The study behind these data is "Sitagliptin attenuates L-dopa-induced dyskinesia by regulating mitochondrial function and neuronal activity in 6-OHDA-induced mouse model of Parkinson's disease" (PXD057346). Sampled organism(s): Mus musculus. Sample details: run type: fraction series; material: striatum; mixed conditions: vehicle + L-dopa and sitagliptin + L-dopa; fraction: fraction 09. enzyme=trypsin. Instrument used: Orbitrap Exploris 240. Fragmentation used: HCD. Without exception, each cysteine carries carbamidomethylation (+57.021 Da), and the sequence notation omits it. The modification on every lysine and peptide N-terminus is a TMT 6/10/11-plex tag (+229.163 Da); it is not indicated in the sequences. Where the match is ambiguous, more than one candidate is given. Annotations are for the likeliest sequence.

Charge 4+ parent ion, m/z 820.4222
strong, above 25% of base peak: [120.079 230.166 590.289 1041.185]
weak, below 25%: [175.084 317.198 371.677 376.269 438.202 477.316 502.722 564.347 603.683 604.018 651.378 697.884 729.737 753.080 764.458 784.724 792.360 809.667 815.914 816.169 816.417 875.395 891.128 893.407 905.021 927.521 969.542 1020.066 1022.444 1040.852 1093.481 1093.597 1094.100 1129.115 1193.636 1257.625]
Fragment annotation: [(376.269, "y1 +K"), (477.316, "y2 +T"), (564.347, "y3 +S"), (651.378, "y4 +S"), (764.458, "y5 +L"), (927.521, "y6 +Y"), (697.884, "y10^2"), (905.021, "y12^2 +GK"), (603.683, "y12^3"), (969.542, "y13^2 +E"), (1020.066, "y14^2 +T"), (1093.597, "y15^2 +F"), (1129.115, "y16^2 +A"), (753.080, "y16^3"), (1193.636, "y17^2 +E"), (317.198, "b1 +S"), (590.289, "b4 +TGD"), (792.360, "b5 +W(+15.99)"), (893.407, "b6 +T"), (1022.444, "b7 +E"), (1093.481, "b8 +A"), (784.724, "b17^3"), (875.395, "b6-18"), (815.914, "prec-18^4"), (816.169, "prec-17^4"), (120.079, "immonium F"), (230.166, "cleaved tag"), (604.018, "y12^3 13C"), (816.417, "prec-17^4 13C"), (1094.100, "y15^2 13C")]
Interpretation: STGDW(+15.99)TEAFTEGKPVRDYLSSTK
Estimated confidence: 0.90
Close rivals: -
Modifications: oxidation on W5
Molecular formula: C137[13C]12H231N32[15N]3O47
Precursor error: -14.6 ppm
Share of listed intensity explained: 78%
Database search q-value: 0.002
Precursor neutral mass: 3277.660 Da
Order not fixed by the main ion series: T2-D4, G12-K13, P14-D17